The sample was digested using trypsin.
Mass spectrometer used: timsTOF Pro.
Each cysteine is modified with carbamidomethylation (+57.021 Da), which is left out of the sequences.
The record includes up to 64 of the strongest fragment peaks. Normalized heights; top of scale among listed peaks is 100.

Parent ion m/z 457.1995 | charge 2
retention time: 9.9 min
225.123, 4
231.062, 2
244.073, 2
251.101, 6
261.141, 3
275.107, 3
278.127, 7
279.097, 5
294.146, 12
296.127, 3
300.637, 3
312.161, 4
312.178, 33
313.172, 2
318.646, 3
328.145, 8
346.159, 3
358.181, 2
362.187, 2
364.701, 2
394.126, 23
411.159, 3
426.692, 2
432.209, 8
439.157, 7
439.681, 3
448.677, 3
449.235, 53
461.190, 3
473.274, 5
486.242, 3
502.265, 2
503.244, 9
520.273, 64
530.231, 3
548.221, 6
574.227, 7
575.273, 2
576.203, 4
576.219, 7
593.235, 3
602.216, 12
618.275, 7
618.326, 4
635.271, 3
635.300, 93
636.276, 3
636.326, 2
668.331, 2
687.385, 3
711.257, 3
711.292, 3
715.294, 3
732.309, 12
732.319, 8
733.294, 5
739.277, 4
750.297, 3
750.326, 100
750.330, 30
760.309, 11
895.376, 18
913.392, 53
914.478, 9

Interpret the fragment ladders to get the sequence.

The precursor appears at m/z 457.1995 with charge 2+; its neutral mass is 912.384 Da.

y series, reading in from the C-terminus, initial value water plus a proton (19.018):
y2 312.178: +293.160 = a gap that may be H + R (this step gives no order)
y3 449.235: +137.057 = H
y4 520.273: +71.038 = A
y5 635.300: +115.027 = D
y6 750.330: +115.030 = D
Final y -> MH+: 163.06 = Y

Series: b; read from: N-terminus; start: a proton (1.007):
b2 279.097: +278.090 = a gap that may be D + Y, or F + M, or M + M(+15.99) (this step gives no order)
b3 394.126: +115.029 = D
b5 602.216: +208.090 = a gap that may be A + H (this step gives no order)
b6 739.277: +137.061 = H
Remaining mass between the last b ion and MH+ - H2O: 156.10 = R

YDDAHHR matches; calculated mass 912.384 Da.

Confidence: near certain
Fragment ions:
m/z 312.178: y2 +HR
m/z 449.235: y3 +H
m/z 520.273: y4 +A
m/z 635.300: y5 +D
m/z 750.330: y6 +D
m/z 279.097: b2 +YD
m/z 394.126: b3 +D
m/z 602.216: b5 +AH
m/z 739.277: b6 +H
m/z 432.209: y3-NH3
m/z 502.265: y4-H2O
m/z 503.244: y4-NH3
m/z 618.275: y5-NH3
m/z 732.319: y6-H2O
m/z 733.294: y6-NH3
m/z 251.101: a2
m/z 574.227: a5
m/z 913.392: precursor
m/z 231.062: int(DD)
m/z 346.159: int(AHH)
m/z 439.157: int(DDAH)
m/z 461.190: int(DAHH)